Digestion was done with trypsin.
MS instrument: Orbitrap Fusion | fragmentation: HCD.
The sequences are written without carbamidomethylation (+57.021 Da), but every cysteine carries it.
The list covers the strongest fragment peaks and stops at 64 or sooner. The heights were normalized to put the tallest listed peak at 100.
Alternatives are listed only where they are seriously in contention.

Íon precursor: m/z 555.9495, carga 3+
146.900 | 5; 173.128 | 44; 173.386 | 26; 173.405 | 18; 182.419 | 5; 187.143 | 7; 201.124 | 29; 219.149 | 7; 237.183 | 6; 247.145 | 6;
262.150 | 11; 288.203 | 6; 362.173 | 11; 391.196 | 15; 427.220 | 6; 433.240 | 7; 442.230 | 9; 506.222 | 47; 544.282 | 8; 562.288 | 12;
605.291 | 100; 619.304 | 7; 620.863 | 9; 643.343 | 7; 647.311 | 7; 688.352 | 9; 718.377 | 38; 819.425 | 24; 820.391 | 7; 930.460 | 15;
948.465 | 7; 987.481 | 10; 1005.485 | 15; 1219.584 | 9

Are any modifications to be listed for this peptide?
Modifications to report: none.

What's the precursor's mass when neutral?
Take the m/z, subtract 1.00728, multiply what remains by 3, and you get 1664.827 Da.

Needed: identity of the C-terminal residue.
Arginine (R).

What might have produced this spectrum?
TVVFDVGETLVDESR
Probability correct: 0.99

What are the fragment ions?
262.150: y(2); 391.196: y(3); 506.222: y(4); 605.291: y(5); 819.425: y(7); 1005.485: y(9); 1219.584: y(11); 201.124: b(2); 562.288: b(5); 718.377: b(7); 948.465: b(9); 987.481: y(9)-H2O; 544.282: b(5)-H2O; 643.343: b(6)-H2O; 930.460: b(9)-H2O; 173.128: a(2); 219.149: int(VF-CO); 247.145: int(VF); 362.173: int(VFD)

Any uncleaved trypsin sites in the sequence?
No, none.

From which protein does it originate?
Phosphatase (FEAC_25450, A0A0D8FR15), residues 14 to 28.

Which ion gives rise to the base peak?
For m/z 605.291, the assignment is y(5): the last 5 residues (VDESR), charge 1+.